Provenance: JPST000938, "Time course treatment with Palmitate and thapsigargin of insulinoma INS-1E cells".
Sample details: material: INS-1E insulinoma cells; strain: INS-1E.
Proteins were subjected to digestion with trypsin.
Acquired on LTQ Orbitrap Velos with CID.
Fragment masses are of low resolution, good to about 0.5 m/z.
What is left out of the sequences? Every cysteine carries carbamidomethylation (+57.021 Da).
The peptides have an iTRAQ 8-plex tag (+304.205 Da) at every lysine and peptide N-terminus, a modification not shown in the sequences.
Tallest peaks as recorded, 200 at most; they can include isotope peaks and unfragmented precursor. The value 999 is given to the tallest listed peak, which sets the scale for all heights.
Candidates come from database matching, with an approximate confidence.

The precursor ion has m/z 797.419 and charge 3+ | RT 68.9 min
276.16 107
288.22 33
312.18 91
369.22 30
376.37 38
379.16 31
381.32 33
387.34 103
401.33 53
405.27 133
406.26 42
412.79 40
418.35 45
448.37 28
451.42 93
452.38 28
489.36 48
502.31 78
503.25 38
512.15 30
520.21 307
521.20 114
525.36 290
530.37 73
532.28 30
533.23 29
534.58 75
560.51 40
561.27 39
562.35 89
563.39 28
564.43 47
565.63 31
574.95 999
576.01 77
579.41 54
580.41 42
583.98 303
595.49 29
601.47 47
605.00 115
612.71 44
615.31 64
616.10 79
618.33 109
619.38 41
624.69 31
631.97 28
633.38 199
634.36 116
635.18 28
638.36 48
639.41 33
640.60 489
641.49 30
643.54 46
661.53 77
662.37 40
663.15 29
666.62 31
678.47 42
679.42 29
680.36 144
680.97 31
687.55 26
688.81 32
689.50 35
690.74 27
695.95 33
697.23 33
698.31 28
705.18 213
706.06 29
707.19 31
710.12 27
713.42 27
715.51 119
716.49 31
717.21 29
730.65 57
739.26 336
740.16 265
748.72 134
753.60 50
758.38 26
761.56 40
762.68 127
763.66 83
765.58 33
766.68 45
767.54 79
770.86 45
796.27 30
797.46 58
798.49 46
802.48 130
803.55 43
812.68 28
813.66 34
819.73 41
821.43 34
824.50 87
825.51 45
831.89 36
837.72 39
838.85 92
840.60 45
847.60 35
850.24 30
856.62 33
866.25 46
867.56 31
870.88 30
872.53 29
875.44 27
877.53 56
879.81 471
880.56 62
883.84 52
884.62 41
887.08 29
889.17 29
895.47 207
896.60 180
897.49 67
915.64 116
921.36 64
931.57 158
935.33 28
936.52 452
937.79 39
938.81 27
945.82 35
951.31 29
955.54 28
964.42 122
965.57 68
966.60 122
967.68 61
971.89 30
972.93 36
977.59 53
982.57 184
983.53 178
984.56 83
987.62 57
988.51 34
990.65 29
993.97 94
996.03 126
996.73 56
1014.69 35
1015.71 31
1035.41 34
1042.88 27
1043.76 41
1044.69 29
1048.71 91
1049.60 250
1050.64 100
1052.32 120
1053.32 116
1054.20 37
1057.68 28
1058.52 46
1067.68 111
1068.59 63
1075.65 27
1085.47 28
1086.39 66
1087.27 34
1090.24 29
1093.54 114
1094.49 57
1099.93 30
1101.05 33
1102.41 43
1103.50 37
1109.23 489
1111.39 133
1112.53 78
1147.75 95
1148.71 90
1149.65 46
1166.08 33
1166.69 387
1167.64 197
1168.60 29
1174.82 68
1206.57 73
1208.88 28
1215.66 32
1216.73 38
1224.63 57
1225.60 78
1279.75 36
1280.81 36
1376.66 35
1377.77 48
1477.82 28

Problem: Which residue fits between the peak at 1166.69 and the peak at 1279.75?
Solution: Observed difference: 113.06. Matching residue: leucine or isoleucine (L/I). Residue mass: 113.08.

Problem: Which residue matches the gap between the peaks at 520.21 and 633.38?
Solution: Taking the difference yields 113.17, in agreement with leucine or isoleucine (L/I), residue mass 113.08.

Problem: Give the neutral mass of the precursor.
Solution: 2389.235 Da, i.e. (m/z − 1.00728) × 3.

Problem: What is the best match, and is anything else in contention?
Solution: NLEYAATVLESVYIDETR
Reliability: 99%
Not ruled out: none

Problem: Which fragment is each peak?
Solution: 276.16 = y_2, 405.27 = y_3, 406.26 = y_3 13C, 520.21 = y_4, 521.20 = y_4 13C, 532.28 = b_2, 583.98 = b_8 2+, 633.38 = y_5, 640.60 = b_9 2+, 705.18 = b_10 2+, 748.72 = y_13 2+ or b_11 2+, 824.50 = b_4, 825.51 = b_4 13C, 879.81 = b_13 2+, 895.47 = y_7 or b_5, 964.42 = y_8-H2O, 965.57 = y_8-H2O 13C, 966.60 = b_6, 967.68 = b_6 13C, 982.57 = y_8, 993.97 = b_15 2+, 1067.68 = b_7, 1068.59 = b_7 13C, 1093.54 = y_9-H2O, 1166.69 = b_8, 1167.64 = b_8 13C, 1224.63 = y_10, 1279.75 = b_9, 1280.81 = b_9 13C

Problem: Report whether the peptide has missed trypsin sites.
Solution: No site was missed.

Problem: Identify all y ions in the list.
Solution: y2, y3, y4, y5, y8 and y10.

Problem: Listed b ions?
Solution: b2, b4, b6, b7, b8, b9, b10, b13 and b15.

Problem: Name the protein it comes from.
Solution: Dual specificity calcium/calmodulin-dependent 3',5'-cyclic nucleotide phosphodiesterase 1C (Pde1c, Q63421, Rattus norvegicus), residues 124 to 141.